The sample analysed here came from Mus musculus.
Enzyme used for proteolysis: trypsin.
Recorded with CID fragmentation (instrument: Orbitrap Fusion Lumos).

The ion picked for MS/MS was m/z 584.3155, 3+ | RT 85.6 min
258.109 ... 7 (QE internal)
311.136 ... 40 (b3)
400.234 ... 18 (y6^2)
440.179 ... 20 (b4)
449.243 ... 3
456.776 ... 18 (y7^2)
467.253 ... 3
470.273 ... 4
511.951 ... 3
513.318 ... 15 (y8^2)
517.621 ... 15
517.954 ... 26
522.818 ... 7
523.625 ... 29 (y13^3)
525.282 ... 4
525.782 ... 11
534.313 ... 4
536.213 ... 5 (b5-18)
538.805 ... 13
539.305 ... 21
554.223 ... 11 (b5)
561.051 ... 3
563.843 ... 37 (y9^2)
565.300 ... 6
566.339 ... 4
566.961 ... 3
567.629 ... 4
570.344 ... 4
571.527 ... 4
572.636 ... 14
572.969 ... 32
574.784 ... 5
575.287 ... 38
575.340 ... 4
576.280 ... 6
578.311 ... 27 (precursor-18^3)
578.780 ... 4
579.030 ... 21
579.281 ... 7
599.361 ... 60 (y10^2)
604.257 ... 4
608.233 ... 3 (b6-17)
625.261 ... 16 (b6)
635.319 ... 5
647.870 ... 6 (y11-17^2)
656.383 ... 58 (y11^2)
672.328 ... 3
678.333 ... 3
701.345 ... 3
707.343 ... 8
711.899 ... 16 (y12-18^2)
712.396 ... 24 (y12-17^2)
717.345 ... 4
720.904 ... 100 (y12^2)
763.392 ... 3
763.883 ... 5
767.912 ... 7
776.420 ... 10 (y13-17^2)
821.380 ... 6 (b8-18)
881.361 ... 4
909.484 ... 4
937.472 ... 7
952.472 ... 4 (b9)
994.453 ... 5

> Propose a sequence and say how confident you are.
- (pyro)-QAQENATLLFNIHLR, 98%